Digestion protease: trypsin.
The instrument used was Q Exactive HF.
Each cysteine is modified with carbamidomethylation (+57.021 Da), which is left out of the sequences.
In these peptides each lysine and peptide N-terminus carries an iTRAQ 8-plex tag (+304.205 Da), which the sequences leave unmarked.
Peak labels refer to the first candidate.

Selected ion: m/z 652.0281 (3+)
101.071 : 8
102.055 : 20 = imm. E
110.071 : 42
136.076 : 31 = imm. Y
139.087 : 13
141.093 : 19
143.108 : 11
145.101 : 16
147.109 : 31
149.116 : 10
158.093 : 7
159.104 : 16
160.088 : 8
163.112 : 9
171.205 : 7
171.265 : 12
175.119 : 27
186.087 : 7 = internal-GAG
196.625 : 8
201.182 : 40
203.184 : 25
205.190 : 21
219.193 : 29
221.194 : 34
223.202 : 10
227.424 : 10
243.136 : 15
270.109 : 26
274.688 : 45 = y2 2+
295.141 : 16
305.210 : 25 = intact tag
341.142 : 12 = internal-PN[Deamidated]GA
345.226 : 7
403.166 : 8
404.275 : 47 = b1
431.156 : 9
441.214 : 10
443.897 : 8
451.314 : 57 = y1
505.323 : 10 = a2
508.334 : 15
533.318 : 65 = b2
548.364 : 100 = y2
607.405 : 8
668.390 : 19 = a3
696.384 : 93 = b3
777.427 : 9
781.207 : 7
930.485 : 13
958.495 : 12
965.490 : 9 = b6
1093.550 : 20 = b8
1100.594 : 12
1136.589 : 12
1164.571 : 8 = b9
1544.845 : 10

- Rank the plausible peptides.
  VEYPN[Deamidated]GAGALEPK (confidence 0.95)

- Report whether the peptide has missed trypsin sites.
  It has none.